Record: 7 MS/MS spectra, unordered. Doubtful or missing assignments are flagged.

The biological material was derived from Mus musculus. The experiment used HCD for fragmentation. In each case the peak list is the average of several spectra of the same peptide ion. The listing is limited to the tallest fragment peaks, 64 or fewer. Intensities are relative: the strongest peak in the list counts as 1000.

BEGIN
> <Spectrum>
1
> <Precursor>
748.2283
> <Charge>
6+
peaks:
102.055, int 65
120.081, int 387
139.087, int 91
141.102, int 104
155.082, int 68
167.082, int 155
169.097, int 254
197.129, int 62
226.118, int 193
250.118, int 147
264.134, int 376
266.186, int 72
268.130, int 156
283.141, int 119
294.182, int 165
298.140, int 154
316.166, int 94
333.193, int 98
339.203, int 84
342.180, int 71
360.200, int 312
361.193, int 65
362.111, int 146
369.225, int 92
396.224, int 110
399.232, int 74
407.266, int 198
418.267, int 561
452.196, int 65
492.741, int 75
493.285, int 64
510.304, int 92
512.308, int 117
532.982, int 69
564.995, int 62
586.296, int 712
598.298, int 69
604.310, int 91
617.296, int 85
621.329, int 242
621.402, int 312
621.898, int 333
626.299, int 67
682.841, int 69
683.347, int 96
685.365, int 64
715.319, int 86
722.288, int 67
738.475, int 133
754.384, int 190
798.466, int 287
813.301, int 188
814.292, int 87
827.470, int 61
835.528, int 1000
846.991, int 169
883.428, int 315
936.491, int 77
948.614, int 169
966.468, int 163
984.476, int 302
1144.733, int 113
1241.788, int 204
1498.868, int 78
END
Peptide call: (itraq4)-SQPEPAETPS(ph)TLLPAFPQGPLQPPSPPPC(cam)PPVIPPK(itraq4)PPR (prob. 50%) / (itraq4)-SQPEPAETPST(ph)LLPAFPQGPLQPPSPPPC(cam)PPVIPPK(itraq4)PPR (prob. 20%) / (itraq4)-SQPEPAETPSTLLPAFPQGPLQPPS(ph)PPPC(cam)PPVIPPK(itraq4)PPR (prob. 15%)
The site of the modification is ambiguous.
Organism: Mus musculus
What each peak is (top candidate): imm E (102.055), imm F (120.081), internal-PA-CO (141.102), internal-GP (155.082), internal-PA (169.097), internal-PV (197.129), internal-QP (226.118), internal-PQG (283.141), internal-PPV (294.182), internal-EPA (298.140), internal-PAF (316.166), internal-PLQ (339.203), b(2) (360.200), y(3) (369.225), internal-QGPL (396.224), internal-PPVI (407.266), y(6)(2+) (418.267), internal-PPPC(cam) (452.196), y(14)(3+) (564.995), b(4) (586.296), internal-PAFPQG (598.298), internal-PQGPLQ (621.329), y(10)(2+) (621.402), y(10)(2+) 13C (621.898), b(5) (683.347), y(5) (738.475), b(6) (754.384), y(13)(2+) (798.466), y(6) (835.528), y(14)(2+) (846.991), b(7) (883.428), y(7) (948.614), b(8)-H2O (966.468), b(8) (984.476), y(9) (1144.733), y(10) (1241.788), y(12) (1498.868)

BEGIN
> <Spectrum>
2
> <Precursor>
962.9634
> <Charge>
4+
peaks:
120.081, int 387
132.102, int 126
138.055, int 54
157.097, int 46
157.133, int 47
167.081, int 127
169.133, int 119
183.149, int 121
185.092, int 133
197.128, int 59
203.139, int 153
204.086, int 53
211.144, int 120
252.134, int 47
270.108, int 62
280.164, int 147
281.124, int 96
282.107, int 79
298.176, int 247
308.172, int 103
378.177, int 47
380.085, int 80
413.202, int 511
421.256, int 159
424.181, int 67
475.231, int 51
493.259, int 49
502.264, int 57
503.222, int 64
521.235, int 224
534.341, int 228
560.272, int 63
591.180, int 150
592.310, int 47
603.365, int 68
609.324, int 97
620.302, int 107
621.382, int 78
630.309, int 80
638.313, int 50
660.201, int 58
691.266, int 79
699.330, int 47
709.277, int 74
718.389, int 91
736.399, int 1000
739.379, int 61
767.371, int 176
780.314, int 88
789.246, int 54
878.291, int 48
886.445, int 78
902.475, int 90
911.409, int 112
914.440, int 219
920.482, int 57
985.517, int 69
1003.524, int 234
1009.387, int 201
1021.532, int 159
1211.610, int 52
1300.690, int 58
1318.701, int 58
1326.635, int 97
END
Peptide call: (itraq4)-YLLSDPSTPLSPPGPGDVFFPSLDPVPDS(ph)PNSEAI (prob. 85%)
Modified residues: an iTRAQ 4-plex tag on the N-terminus and phosphorylation on S29 | Bonds covered: 11 of 34 | Organism: Mus musculus | Order taken from the database: S4-D5, P6-S7, P9-S11, P12-V26, P27-S29, P30-E33
What each peak is: imm F (120.081), y(1) (132.102), internal-PS-CO (157.097), internal-PS-H2O (167.081), internal-PV-CO (169.133), internal-PL-CO (183.149), internal-PS (185.092), internal-PV (197.128), y(2) (203.139), internal-PL (211.144), internal-PPG (252.134), internal-PGD (270.108), internal-PLS-H2O (280.164), internal-PLS (298.176), b(1) (308.172), internal-PDS(ph) (380.085), internal-LSDP (413.202), b(2) (421.256), internal-PGPGD (424.181), internal-PPGPGD (521.235), b(3) (534.341), internal-PDS(ph)PN (591.180), b(4)-H2O (603.365), internal-PSLDPV (609.324), y(6) (630.309), y(7)-H3PO4 (699.330), b(5)-H2O (718.389), b(5) (736.399), b(7)-H2O (902.475), y(9)-H3PO4 (911.409), b(7) (920.482), b(8)-H2O (1003.524), y(9) (1009.387), b(8) (1021.532), b(11)-H2O (1300.690), b(11) (1318.701)

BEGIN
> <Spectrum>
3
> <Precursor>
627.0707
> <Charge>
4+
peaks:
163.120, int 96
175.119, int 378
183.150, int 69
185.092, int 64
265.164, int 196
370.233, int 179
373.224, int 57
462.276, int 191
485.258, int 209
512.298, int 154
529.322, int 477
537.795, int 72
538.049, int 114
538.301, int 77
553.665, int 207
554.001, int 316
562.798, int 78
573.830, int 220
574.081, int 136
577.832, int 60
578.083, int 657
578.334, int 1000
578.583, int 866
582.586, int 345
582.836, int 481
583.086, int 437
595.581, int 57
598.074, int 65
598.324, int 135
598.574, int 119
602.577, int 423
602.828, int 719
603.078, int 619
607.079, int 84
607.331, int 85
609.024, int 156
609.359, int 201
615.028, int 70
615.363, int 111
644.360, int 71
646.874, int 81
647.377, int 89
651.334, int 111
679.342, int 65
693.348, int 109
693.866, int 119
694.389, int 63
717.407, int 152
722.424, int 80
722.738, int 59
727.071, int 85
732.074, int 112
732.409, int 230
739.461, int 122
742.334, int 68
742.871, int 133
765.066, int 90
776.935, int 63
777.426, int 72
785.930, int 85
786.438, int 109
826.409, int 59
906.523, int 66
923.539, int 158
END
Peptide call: (itraq4)-DRS(ph)PS(ph)PLRGNVVPSPLPTRR (prob. 90%)
Modified residues: an iTRAQ 4-plex tag on the N-terminus, phosphorylation on S3 and phosphorylation on S5 | Bonds covered: 7 of 19 | Organism: Mus musculus | Order taken from the database: D1-S5, P6-R8, G9-V11, P13-S14, P15-L16, P17-R19
What each peak is: y(1) (175.119), y(4)(2+) (265.164), y(6)(2+) (370.233), y(8)(2+) (462.276), b(3)-H3PO4 (485.258), y(4)-NH3 (512.298), y(4) (529.322), y(15)(3+) (553.665), y(15)(3+) 13C (554.001), prec-H3PO4(4+) (602.577), prec-H3PO4(4+) 13C (602.828), prec-H3PO4(4+) 13C2 (603.078), y(11)-H2O(2+) (609.359), y(12)(2+) (646.874), y(12)(2+) 13C (647.377), b(11)-H3PO4(2+) (693.348), y(6) (739.461), b(11)(2+) (742.334), y(8)-NH3 (906.523), y(8) (923.539)

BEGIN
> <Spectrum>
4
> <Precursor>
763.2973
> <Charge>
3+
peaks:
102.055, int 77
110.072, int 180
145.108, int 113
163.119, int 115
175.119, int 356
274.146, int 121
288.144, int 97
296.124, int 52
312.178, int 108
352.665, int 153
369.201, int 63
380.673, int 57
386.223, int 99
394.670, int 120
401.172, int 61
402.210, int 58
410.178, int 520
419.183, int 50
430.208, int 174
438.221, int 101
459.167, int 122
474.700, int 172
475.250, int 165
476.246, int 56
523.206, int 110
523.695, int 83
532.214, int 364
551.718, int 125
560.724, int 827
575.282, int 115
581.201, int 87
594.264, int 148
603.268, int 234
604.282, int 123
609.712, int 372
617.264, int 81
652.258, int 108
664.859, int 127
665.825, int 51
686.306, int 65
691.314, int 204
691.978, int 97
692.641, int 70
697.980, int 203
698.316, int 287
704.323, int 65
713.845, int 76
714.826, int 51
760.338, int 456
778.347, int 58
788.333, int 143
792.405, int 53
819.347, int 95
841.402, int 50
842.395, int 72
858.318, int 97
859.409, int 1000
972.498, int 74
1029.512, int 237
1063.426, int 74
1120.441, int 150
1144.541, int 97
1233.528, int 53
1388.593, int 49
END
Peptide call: (itraq4)-SHS(ph)HEDEDGIVS(ph)SEYHR (prob. 75%) / (itraq4)-S(ph)HSHEDEDGIVS(ph)SEYHR (prob. 10%) / (itraq4)-SHS(ph)HEDEDGIVSS(ph)EYHR (prob. 10%)
The site of the modification is ambiguous.
What each peak is (top candidate): imm E (102.055), imm H (110.072), tag ion (145.108), y(1) (175.119), b(4)-H3PO4(2+) (288.144), y(2) (312.178), b(5)-H3PO4(2+) (352.665), b(2) (369.201), y(6)-H3PO4(2+) (380.673), b(6)-H3PO4(2+) (410.178), y(7)-H3PO4(2+) (430.208), b(3)-H3PO4 (438.221), b(6)(2+) (459.167), b(7)-H3PO4(2+) (474.700), y(3) (475.250), y(3) 13C (476.246), b(7)(2+) (523.695), b(8)-H3PO4(2+) (532.214), b(9)-H3PO4(2+) (560.724), b(4)-H3PO4 (575.282), b(8)(2+) (581.201), y(4) (604.282), b(9)(2+) (609.712), b(10)-H3PO4(2+) (617.264), y(5) (691.314), b(5)-H3PO4 (704.323), y(6)-H3PO4 (760.338), b(6)-H3PO4 (819.347), y(6) (858.318), y(7)-H3PO4 (859.409), y(8)-H3PO4 (972.498), y(9)-H3PO4 (1029.512), b(8)-H3PO4 (1063.426), b(9)-H3PO4 (1120.441), y(10)-H3PO4 (1144.541), b(10)-H3PO4 (1233.528), y(12)-H3PO4 (1388.593)

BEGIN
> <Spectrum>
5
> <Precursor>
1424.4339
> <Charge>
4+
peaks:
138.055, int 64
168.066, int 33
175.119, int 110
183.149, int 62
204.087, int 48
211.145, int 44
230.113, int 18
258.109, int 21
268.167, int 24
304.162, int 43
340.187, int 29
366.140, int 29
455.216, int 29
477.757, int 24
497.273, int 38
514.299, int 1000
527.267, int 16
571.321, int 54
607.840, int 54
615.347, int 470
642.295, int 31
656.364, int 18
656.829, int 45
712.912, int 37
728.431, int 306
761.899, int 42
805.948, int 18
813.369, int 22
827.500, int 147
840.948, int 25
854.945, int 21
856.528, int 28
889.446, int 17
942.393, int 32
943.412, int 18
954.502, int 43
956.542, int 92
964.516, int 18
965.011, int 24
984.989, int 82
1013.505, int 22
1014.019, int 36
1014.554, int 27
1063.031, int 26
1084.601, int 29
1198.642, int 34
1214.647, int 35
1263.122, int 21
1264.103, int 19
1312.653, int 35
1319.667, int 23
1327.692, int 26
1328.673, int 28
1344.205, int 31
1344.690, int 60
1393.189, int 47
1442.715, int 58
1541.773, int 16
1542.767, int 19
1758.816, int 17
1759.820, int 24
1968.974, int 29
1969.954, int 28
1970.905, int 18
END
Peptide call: (itraq4)-RK(itraq4)S(ph)VDTQEPLWSTEVTSETIEPLEDETQEPLGC(cam)VDENQEVLTPLER (prob. 98%)
Modified residues: an iTRAQ 4-plex tag on the N-terminus, an iTRAQ 4-plex tag on K2, phosphorylation on S3 and carbamidomethylation on C33 | Bonds covered: 21 of 45 | Organism: Mus musculus | Order taken from the database: R1-D5, T6-E8, P9-L10, S12-E14, T16-I20, P22-E29, P30-C33, P43-L44
What each peak is: y(1) (175.119), internal-PL-CO (183.149), internal-PL (211.145), internal-TQ (230.113), internal-QE (258.109), internal-PLG (268.167), y(2) (304.162), internal-EPL (340.187), internal-PLED (455.216), b(5)(2+) (477.757), y(4)-NH3 (497.273), y(4) (514.299), internal-PLGC(cam)V (527.267), b(8)-H3PO4(2+) (607.840), y(5) (615.347), internal-PLGC(cam)VD (642.295), b(9)-H3PO4(2+) (656.364), b(8)(2+) (656.829), b(10)-H3PO4(2+) (712.912), y(6) (728.431), b(10)(2+) (761.899), b(11)-H3PO4(2+) (805.948), y(7) (827.500), b(11)(2+) (854.945), b(5)-H3PO4 (856.528), b(12)-H2O(2+) (889.446), b(5) (954.502), y(8) (956.542), b(14)-H3PO4(2+) (964.516), b(14)-H3PO4(2+) 13C (965.011), y(17)(2+) (984.989), b(14)(2+) (1013.505), b(14)(2+) 13C (1014.019), b(15)(2+) (1063.031), y(9) (1084.601), y(10) (1198.642), b(19)-H2O(2+) (1263.122), b(8) (1312.653), b(20)-H2O(2+) (1319.667), y(11) (1327.692), b(20)(2+) (1328.673), b(21)-H3PO4(2+) (1344.205), b(21)-H3PO4(2+) 13C (1344.690), b(21)(2+) (1393.189), y(12) (1442.715), y(13) (1541.773), y(13) 13C (1542.767), y(17) (1968.974), y(17) 13C (1969.954)

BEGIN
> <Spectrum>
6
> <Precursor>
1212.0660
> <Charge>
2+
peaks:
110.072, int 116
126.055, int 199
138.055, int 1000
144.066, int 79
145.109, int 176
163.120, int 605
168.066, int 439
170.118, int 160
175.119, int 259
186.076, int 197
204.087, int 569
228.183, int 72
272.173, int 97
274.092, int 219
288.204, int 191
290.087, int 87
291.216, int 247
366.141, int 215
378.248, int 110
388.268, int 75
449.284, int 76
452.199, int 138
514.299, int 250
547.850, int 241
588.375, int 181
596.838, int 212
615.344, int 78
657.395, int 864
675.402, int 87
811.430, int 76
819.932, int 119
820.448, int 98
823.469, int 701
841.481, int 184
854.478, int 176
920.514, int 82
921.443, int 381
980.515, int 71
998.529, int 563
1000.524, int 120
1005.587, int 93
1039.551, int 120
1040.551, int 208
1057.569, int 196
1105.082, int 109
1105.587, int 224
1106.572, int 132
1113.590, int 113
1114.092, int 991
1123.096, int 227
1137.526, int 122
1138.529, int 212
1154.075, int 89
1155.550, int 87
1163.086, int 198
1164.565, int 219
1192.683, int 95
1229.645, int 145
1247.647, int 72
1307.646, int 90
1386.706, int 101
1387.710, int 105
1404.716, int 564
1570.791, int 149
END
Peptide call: (itraq4)-GNK(itraq4)S(ph)PS(ph)PPPDGSPAATPEIR (prob. 99%)
Modified residues: an iTRAQ 4-plex tag on the N-terminus, an iTRAQ 4-plex tag on K3, phosphorylation on S4 and phosphorylation on S6 | Bonds covered: 9 of 19 | Organism: Mus musculus | Order taken from the database: G1-K3, S4-S6, P8-D10, G11-S12, P13-A15, P17-E18
What each peak is: tag ion (145.109), y(1) (175.119), y(2) (288.204), y(4) (514.299), b(3) (588.375), y(5) (615.344), b(4)-H3PO4 (657.395), y(8) (854.478), b(6)-H3PO4 (921.443), y(10)-H2O (980.515), y(10) (998.529), prec-H3PO4(2+) (1163.086), y(13) (1307.646), y(14)-H2O (1386.706), y(14)-NH3 (1387.710), y(14) (1404.716), y(16)-H3PO4 (1570.791)

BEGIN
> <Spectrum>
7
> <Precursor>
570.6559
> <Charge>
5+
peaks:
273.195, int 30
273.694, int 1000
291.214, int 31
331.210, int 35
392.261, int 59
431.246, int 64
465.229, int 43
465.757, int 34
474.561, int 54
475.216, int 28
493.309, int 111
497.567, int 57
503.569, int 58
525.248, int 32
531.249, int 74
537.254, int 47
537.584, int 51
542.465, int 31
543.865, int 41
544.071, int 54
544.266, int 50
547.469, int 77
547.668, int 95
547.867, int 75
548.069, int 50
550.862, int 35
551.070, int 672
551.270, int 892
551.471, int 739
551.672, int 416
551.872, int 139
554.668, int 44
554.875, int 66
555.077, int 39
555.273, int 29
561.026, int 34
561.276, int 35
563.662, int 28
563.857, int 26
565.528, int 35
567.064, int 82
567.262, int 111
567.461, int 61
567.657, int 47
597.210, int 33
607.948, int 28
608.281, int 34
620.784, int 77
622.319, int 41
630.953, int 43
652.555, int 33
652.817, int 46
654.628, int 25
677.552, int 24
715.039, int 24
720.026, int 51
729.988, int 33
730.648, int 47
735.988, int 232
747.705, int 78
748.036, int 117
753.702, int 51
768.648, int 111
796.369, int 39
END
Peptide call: (itraq4)-FRVMHTQC(cam)HS(ph)TPDS(ph)AEDVRK(itraq4) (prob. 50%) / (itraq4)-FRVMHTQC(cam)HST(ph)PDS(ph)AEDVRK(itraq4) (prob. 25%) / (itraq4)-FRVMHT(ph)QC(cam)HSTPDS(ph)AEDVRK(itraq4) (prob. 5%) / (itraq4)-FRVMHTQC(cam)HS(ph)T(ph)PDSAEDVRK(itraq4) (prob. 5%)
The site of the modification is ambiguous.
Organism: Mus musculus
What each peak is (top candidate): y(3)(2+) (273.694), y(1) (291.214), y(4)(2+) (331.210), y(6)(2+) (431.246), y(7)-H3PO4(2+) (465.757), b(10)(3+) (503.569), b(11)(3+) (537.254), b(11)(3+) 13C (537.584), prec-H3PO4(5+) (551.070), prec-H3PO4(5+) 13C (551.270), prec-H3PO4(5+) 13C2 (551.471), prec-H3PO4(5+) 13C3 (551.672), prec-H2O(5+) (567.064), prec-NH3(5+) (567.262), prec-NH3(5+) 13C (567.461), prec-NH3(5+) 13C2 (567.657), b(13)(3+) (607.948), b(13)(3+) 13C (608.281), y(9)(2+) (620.784), y(10)-H3PO4(2+) (622.319), b(17)(3+) (768.648), b(11)-H2O(2+) (796.369)